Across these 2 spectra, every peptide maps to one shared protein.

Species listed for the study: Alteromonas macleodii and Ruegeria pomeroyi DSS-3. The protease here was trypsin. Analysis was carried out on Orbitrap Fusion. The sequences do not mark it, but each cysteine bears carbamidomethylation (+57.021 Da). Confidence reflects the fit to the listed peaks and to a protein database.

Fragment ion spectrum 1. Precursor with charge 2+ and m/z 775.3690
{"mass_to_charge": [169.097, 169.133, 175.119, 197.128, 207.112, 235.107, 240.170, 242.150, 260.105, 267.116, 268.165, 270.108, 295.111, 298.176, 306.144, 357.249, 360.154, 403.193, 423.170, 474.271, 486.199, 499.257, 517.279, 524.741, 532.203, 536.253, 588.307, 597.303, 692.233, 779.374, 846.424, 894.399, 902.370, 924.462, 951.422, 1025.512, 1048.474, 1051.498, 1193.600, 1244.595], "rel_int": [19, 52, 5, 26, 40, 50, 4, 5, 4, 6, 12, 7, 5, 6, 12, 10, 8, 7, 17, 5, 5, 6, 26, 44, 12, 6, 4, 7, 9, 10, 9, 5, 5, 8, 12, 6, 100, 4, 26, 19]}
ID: AYAPVPGDFDCPIK
Conf.: high
Ions assigned: {"357.25": "y3", "517.28": "y4", "779.37": "y6", "894.40": "y7", "951.42": "y8", "1048.47": "y9", "524.74": "y9²⁺", "1244.60": "y11", "235.11": "b2", "306.14": "b3", "403.19": "b4", "207.11": "a2", "169.10": "internal AP", "169.13": "internal PV-CO", "197.13": "internal PV", "268.17": "internal APV", "270.11": "internal PGD", "486.20": "internal DCPI", "532.20": "internal PGDFD", "692.23": "internal PGDFDC"}
Another precursor seems to contribute: YMQLVPVTSNPATGAAHAAEAAR/3 at m/z 776.06, with y1 175.12, b2 295.11, b3 423.17, b4 536.25, y6 588.31, y10 924.46, y11 1025.51, y13 1193.60

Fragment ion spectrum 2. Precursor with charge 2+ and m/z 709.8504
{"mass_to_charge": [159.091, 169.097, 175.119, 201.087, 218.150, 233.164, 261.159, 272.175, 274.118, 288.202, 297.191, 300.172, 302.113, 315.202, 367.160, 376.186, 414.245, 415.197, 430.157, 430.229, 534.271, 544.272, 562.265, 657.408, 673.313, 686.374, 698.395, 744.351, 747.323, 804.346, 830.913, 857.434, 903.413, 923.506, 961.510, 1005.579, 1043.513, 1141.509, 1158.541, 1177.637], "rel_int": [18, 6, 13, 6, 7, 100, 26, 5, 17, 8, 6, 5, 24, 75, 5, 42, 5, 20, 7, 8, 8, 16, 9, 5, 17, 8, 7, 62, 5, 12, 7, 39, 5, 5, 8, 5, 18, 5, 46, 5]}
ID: FIDWLAENDPAK
Conf.: high
Ions assigned: {"218.15": "y2", "315.20": "y3", "430.23": "y4", "544.27": "y5", "673.31": "y6", "744.35": "y7", "857.43": "y8", "1043.51": "y9", "1158.54": "y10", "261.16": "b2", "376.19": "b3", "562.27": "b4", "297.19": "y3-H2O", "1141.51": "y10-NH3", "233.16": "a2", "534.27": "a4", "169.10": "internal PA", "201.09": "internal AE", "272.18": "internal WL-CO", "274.12": "internal DW-CO", "300.17": "internal WL", "302.11": "internal DW", "415.20": "internal IDW", "430.16": "internal AEND", "159.09": "imm. W"}

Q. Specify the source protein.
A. Phenylalanine--tRNA ligase beta subunit (pheT, Q5LMS3, Ruegeria pomeroyi).

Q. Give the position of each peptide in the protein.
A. FIDWLAENDPAK (146-157), AYAPVPGDFDCPIK (195-208).

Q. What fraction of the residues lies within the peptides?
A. The protein has 798 residues and they cover 26 of them (3%).